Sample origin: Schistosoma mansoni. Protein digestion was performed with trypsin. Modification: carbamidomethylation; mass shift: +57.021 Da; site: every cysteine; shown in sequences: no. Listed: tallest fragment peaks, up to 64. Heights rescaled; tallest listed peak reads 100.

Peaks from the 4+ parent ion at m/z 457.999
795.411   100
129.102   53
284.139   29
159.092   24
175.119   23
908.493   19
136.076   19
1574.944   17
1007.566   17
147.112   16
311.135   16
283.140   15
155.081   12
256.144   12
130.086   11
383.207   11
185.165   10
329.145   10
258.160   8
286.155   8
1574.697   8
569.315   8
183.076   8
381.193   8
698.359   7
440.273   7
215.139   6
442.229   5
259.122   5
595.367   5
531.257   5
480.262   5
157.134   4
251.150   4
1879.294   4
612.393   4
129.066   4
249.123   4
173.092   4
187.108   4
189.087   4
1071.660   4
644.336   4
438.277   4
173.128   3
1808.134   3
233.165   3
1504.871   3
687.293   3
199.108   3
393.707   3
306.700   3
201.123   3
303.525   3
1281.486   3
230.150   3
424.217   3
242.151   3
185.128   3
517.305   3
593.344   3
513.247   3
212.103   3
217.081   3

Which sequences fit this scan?
EAGAIPPWVIPEEHKR [secure]

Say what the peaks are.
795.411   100 [y6]
129.102   53 [n/a]
284.139   29 [int PW]
159.092   24 [immonium W]
175.119   23 [y1]
908.493   19 [y7]
136.076   19 [n/a]
1574.944   17 [n/a]
1007.566   17 [y8]
147.112   16 [n/a]
311.135   16 [b4-H2O]
283.140   15 [n/a]
155.081   12 [n/a]
256.144   12 [int PW-CO]
130.086   11 [n/a]
383.207   11 [int PWV]
185.165   10 [n/a]
329.145   10 [b4]
258.160   8 [int WV-CO]
286.155   8 [int WV]
1574.697   8 [n/a]
569.315   8 [y4]
183.076   8 [b2-H2O]
381.193   8 [int PPW]
698.359   7 [y5]
440.273   7 [y3]
215.139   6 [n/a]
442.229   5 [b5]
259.122   5 [n/a]
595.367   5 [n/a]
531.257   5 [n/a]
480.262   5 [int PPWV]
157.134   4 [int AI-CO]
251.150   4 [n/a]
1879.294   4 [n/a]
612.393   4 [n/a]
129.066   4 [int AG]
249.123   4 [n/a]
173.092   4 [a2]
187.108   4 [n/a]
189.087   4 [n/a]
1071.660   4 [n/a]
644.336   4 [n/a]
438.277   4 [n/a]
173.128   3 [n/a]
1808.134   3 [n/a]
233.165   3 [n/a]
1504.871   3 [n/a]
687.293   3 [n/a]
199.108   3 [n/a]
393.707   3 [n/a]
306.700   3 [n/a]
201.123   3 [n/a]
303.525   3 [n/a]
1281.486   3 [n/a]
230.150   3 [n/a]
424.217   3 [b5-H2O]
242.151   3 [int GAI]
185.128   3 [int AI]
517.305   3 [n/a]
593.344   3 [int PPWVI]
513.247   3 [n/a]
212.103   3 [n/a]
217.081   3 [n/a]

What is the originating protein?
dihydropyrimidinase (A0A3Q0KUM2), residues 6 to 21 (shared; other genes: 1).